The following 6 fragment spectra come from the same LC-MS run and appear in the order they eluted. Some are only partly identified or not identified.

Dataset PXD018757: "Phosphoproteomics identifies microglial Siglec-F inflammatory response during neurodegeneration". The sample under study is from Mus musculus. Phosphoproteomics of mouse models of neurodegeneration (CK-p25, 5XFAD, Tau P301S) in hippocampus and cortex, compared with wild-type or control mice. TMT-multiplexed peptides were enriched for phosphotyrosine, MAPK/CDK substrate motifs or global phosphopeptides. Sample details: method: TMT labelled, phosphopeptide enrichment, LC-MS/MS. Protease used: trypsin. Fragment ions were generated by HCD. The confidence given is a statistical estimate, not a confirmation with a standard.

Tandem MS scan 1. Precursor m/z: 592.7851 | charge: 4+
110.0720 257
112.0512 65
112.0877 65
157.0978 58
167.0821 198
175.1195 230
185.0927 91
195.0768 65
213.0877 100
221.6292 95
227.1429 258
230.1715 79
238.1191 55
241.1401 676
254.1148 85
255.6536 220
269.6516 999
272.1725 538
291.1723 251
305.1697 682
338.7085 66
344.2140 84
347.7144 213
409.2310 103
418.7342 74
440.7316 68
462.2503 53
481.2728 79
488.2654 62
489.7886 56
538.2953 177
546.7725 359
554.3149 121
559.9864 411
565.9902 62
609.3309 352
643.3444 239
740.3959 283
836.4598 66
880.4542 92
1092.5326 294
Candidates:
1. (+229.16)-GGHGAINSPSAPDAS(+79.97)PPHHPR	99%
Theoretical neutral mass: 2367.1072 Da
Mass error: +1.7 ppm
Protein's organism: Mus musculus
Assignments: b4^2 (269.6516), b5^2 (305.1697), b3^2 (241.1401), y2 (272.1725), y10-98^2 (546.7725), b5 (609.3309), y10-98 (1092.5326), y6 (740.3959), imm(H) (110.0720), y5 (643.3444), y1 (175.1195), SP-18 internal (167.0821), b4 (538.2953), y3 (409.2310), PD internal (213.0877), y8-98 (880.4542), SP internal (185.0927), b2 (344.2140), cleaved tag (230.1715), b3 (481.2728), b7^2 (418.7342), y8-98^2 (440.7316), b7 (836.4598), imm(R-17) (112.0877), SP-28 internal (157.0978), b8^2 (462.2503)

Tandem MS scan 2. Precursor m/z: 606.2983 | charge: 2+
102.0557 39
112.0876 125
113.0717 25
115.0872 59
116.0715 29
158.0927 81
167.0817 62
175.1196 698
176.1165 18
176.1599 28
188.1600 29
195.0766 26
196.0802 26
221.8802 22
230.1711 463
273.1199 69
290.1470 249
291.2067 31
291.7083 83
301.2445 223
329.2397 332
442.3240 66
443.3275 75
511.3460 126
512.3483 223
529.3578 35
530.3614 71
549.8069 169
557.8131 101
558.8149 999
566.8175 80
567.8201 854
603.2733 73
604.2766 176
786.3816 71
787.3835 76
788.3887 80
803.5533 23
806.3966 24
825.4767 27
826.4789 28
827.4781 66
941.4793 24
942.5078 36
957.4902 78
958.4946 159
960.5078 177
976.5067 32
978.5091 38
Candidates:
1. (+229.16)-VIS(+79.97)PSEDR	98%
Theoretical neutral mass: 1210.5798 Da
Mass error: +1.9 ppm
Protein's organism: Mus musculus
Assignments: y1 (175.1196), cleaved tag (230.1711), b1 (329.2397), y2 (290.1470), a1 (301.2445), b3-98 (511.3460), imm(R-17) (112.0876), y1-17 (158.0927), y5 (603.2733), y2-17 (273.1199), b2 (442.3240), imm(E) (102.0557)

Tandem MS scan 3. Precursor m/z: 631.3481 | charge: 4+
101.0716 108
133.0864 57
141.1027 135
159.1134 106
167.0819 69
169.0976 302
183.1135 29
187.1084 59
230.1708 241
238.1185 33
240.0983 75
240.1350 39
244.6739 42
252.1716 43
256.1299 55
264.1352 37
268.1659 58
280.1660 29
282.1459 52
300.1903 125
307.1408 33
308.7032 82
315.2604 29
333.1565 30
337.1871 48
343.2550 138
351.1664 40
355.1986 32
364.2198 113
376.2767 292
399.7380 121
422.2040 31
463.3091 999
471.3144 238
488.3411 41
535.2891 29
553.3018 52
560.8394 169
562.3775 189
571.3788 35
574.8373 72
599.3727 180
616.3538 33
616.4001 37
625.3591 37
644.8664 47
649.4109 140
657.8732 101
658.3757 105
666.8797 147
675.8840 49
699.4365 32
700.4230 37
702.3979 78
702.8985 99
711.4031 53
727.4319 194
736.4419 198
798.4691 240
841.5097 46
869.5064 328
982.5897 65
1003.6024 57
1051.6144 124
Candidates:
1. (+229.16)-LQQQAALS(+79.97)PTTAPAVSSVSK(+229.16)	98%
Theoretical neutral mass: 2521.3559 Da
Mass error: +2.9 ppm
Protein's organism: Mus musculus
Assignments: y2 (463.3091), b6 (869.5064), AP internal (169.0976), y1 (376.2767), cleaved tag (230.1708), b5 (798.4691), b2 (471.3144), y5 (736.4419), b4 (727.4319), y3 (562.3775), b3 (599.3727), y4 (649.4109), b1 (343.2550), AP-28 internal (141.1027), b8-98 (1051.6144), imm(Q) (101.0716), VS-28 internal (159.1134), b7 (982.5897), VS internal (187.1084), PAV internal (268.1659), y8 (1003.6024), a6 (841.5097), APA internal (240.1350), a3 (571.3788), a4 (699.4365), PAVS internal (355.1986), a1 (315.2604)

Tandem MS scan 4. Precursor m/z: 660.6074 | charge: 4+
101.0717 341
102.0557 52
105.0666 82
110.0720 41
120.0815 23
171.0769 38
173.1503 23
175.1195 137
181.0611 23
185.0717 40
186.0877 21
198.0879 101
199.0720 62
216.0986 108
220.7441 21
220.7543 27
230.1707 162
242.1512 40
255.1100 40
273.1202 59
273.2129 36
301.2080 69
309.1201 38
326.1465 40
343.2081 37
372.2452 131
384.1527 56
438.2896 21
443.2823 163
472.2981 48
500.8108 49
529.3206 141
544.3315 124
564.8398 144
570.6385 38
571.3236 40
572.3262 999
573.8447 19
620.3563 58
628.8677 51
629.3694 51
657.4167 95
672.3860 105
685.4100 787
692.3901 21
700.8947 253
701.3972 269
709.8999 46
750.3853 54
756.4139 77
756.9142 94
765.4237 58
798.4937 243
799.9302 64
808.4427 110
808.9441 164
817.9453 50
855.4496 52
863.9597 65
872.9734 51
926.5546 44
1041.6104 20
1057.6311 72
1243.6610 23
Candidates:
1. (+229.16)-AAAELLQSQGSQAGGS(+79.97)QTLK(+229.16)R	55%
2. (+229.16)-AAAELLQSQGSQAGGSQT(+79.97)LK(+229.16)R	45%
These differ only in where the modification sits.
Protein's organism: Mus musculus
Assignments, taking the likeliest candidate: b4 (572.3262), b5 (685.4100), imm(Q) (101.0717), y12-98^2 iso1 (701.3972), y12-98^2 (700.8947), b6 (798.4937), y14-98^2 iso1 (808.9441), b3 (443.2823), cleaved tag (230.1707), y9-98^2 (564.8398), y8-98^2 (529.3206), y1 (175.1195), b2 (372.2452), a4 (544.3315), y14-98^2 (808.4427), QS internal (216.0986), y11-98^2 (672.3860), QS-18 internal (198.0879), a5 (657.4167), y8-98 (1057.6311), b1 (301.2080), SQG internal (273.1202), imm(E) (102.0557), y10-98^2 iso1 (629.3694), y10-98^2 (628.8677), y7-98^2 (500.8108), y6-98^2 (472.2981), b7 (926.5546), SQG-18 internal (255.1100), LQ internal (242.1512), a1 (273.2129), QG internal (186.0877)

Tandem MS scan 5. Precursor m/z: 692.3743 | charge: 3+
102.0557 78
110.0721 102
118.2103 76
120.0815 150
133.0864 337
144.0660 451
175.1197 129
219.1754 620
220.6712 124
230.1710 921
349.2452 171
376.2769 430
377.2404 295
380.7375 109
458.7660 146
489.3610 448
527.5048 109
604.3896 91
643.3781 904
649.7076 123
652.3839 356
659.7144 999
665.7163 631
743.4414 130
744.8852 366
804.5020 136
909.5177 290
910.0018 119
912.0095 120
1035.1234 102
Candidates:
1. (+229.16)-FLNRSS(+79.97)QESLDIK(+229.16)	65%
2. (+229.16)-FLNRS(+79.97)SQESLDIK(+229.16)	30%
These differ only in where the modification sits.
Protein's organism: Mus musculus
Assignments, taking the likeliest candidate: prec-98^3 (659.7144), cleaved tag (230.1710), y2 (489.3610), y1 (376.2769), b11-98^2 (744.8852), b1 (377.2404), a1 (349.2452), imm(F) (120.0815), b6-98^2 (458.7660), y5 (804.5020), b4-17 (743.4414), b4^2 (380.7375), y3 (604.3896), imm(E) (102.0557)

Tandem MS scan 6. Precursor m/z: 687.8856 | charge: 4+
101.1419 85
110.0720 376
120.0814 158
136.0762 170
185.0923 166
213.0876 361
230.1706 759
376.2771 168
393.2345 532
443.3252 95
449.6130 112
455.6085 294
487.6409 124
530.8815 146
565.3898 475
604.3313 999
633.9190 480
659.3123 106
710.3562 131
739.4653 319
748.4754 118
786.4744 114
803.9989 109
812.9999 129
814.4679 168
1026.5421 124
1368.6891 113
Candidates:
1. (+229.16)-YPGGPLPDFPNHS(+79.97)LTLK(+229.16)K(+229.16)	90%
2. (+229.16)-YPGGPLPDFPNHSLT(+79.97)LK(+229.16)K(+229.16)	5%
These differ only in where the modification sits.
Theoretical neutral mass: 2747.5020 Da
Mass error: +4.1 ppm
Protein's organism: Mus musculus
Assignments, taking the likeliest candidate: b4 (604.3313), cleaved tag (230.1706), b1 (393.2345), y7-98^2 (633.9190), y6-98^2 (565.3898), imm(H) (110.0720), PD internal (213.0876), y9-98^2 (739.4653), y7^3 (455.6085), imm(Y) (136.0762), y1 (376.2771), b6 (814.4679), PD-28 internal (185.0923), imm(F) (120.0814), y5^2 (530.8815), y10-98^2 (812.9999), b8 (1026.5421), a6 (786.4744)